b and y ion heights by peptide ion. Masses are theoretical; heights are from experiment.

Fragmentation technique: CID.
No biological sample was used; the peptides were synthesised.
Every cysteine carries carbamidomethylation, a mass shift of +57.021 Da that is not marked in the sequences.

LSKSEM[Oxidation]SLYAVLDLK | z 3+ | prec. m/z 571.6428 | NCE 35
165.113 : 1 [b3^2]
188.116 : 1 [y3^2]
201.123 : 3 [b2]
208.629 : 1 [b4^2]
260.197 : 9 [y2]
273.150 : 1 [b5^2]
294.192 : 1 [y5^2]
329.218 : 9 [b3]
329.710 : 9 [y6^2]
346.668 : 3 [b6^2]
375.224 : 12 [y3]
390.184 : 3 [b7^2]
411.242 : 23 [y7^2]
416.250 : 2 [b4]
446.726 : 27 [b8^2]
467.784 : 2 [y8^2]
488.308 : 25 [y4]
511.300 : 3 [y9^2]
528.258 : 21 [b9^2]
545.293 : 4 [b5]
563.776 : 14 [b10^2]
584.818 : 2 [y10^2]
587.376 : 35 [y5]
613.310 : 15 [b11^2]
649.339 : 1 [y11^2]
658.413 : 64 [y6]
669.852 : 4 [b12^2]
692.328 : 8 [b6]
727.366 : 25 [b13^2]
756.903 : 7 [y13^2]
779.360 : 10 [b7]
783.908 : 3 [b14^2]
800.419 : 8 [y14^2]
821.477 : 100 [y7]
892.444 : 19 [b8]
934.561 : 2 [y8]
1021.593 : 2 [y9]
1055.508 : 3 [b9]
1126.545 : 2 [b10]
1168.628 : 1 [y10]
1225.613 : 1 [b11]

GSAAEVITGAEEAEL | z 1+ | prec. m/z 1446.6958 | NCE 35
461.224 : 1 [y4]
515.246 : 2 [b6]
590.267 : 1 [y5]
628.330 : 5 [b7]
661.304 : 1 [y6]
718.325 : 2 [y7]
729.378 : 7 [b8]
786.399 : 4 [b9]
819.373 : 17 [y8]
857.436 : 16 [b10]
932.457 : 12 [y9]
986.479 : 20 [b11]
1031.526 : 3 [y10]
1115.521 : 31 [b12]
1160.568 : 2 [y11]
1186.559 : 59 [b13]
1231.605 : 2 [y12]
1302.642 : 1 [y13]
1315.601 : 100 [b14]

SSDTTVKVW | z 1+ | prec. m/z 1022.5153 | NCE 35
290.098 : 1 [b3]
304.166 : 1 [y2]
391.146 : 1 [b4]
432.261 : 9 [y3]
492.194 : 2 [b5]
531.329 : 3 [y4]
591.262 : 14 [b6]
632.377 : 1 [y5]
719.357 : 5 [b7]
733.424 : 4 [y6]
818.425 : 100 [b8]
848.451 : 1 [y7]